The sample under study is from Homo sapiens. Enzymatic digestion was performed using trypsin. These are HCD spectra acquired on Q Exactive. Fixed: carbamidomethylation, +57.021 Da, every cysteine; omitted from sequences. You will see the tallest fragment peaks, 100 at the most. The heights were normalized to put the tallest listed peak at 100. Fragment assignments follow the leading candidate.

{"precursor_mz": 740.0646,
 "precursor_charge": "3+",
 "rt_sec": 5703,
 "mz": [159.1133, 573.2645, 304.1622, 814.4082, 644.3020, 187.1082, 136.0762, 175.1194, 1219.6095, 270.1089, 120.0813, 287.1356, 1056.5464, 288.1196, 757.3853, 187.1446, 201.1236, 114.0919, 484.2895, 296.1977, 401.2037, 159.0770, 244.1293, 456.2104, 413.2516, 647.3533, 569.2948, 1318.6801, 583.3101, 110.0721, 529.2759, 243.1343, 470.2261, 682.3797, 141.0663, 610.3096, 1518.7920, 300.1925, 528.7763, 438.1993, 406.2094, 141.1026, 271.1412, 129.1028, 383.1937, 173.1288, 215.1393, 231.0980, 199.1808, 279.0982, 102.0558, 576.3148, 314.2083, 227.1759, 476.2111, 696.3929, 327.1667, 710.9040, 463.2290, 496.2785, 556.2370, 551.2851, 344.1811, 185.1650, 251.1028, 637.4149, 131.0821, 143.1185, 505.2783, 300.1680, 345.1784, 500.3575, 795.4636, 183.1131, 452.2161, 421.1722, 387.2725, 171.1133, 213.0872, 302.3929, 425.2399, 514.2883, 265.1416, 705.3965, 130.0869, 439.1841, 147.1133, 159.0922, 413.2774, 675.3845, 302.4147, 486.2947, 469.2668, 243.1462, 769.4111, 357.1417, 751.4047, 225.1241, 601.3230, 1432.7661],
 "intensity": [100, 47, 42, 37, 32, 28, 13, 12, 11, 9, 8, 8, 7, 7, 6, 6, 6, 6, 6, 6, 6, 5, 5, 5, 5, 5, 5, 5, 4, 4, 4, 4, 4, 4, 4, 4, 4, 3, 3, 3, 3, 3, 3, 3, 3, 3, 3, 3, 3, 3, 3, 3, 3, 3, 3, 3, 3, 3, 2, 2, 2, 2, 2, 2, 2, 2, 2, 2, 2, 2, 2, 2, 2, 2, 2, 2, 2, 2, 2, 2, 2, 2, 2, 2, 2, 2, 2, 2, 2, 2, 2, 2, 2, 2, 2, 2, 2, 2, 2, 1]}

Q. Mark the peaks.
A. 175.1194 y1 +R | 304.1622 y2 +E | 476.2111 y4 +GD | 573.2645 y5 +P | 287.1356 y5^2+ | 644.3020 y6 +A | 757.3853 y7 +I | 814.4082 y8 +G | 1056.5464 y9 +K[+114.0429] | 528.7763 y9^2+ | 1219.6095 y10 +Y | 610.3096 y10^2+ | 1318.6801 y11 +V | 1518.7920 y13 +SL | 187.1082 b2 +SV | 244.1293 b3 +G | 345.1784 b4 +T | 556.2370 y5-NH3 | 327.1667 b4-H2O | 456.2104 b5-H2O | 569.2948 b6-H2O | 682.3797 b7-H2O | 769.4111 b8-H2O | 159.1133 a2 | 131.0821 int(GT-CO) | 141.0663 int(GT-H2O) | 143.1185 int(GI-CO) | 159.0770 int(GT) | 171.1133 int(GI) | 173.1288 int(LS-CO) | 183.1131 int(LS-H2O) | 199.1808 int(LL-CO) | 201.1236 int(LS) | 213.0872 int(TE-H2O) | 215.1393 int(EL-CO) | 225.1241 int(EL-H2O) | 227.1759 int(LL) | 231.0980 int(TE) | 243.1343 int(EL) | 270.1089 int(PGD) | 288.1196 int(GTE) | 296.1977 int(LLS-H2O) | 300.1680 int(K[+114.0429]G) | 300.1925 int(SLV) | 314.2083 int(LLS) | 344.1811 int(TEL) | 401.2037 int(GTEL) | 406.2094 int(YK[+114.0429]) | 413.2516 int(K[+114.0429]GI) | 413.2774 int(LSLV) | 463.2290 int(YK[+114.0429]G) | 484.2895 int(K[+114.0429]GIA) | 505.2783 int(VYK[+114.0429]) | 576.3148 int(YK[+114.0429]GI) | 102.0558 E immonium | 136.0762 Y immonium | 529.2759 y9^2+ isotope

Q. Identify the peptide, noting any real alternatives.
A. SVGTELLSLVYK[+114.0429]GIAPGDER
Probability: 99%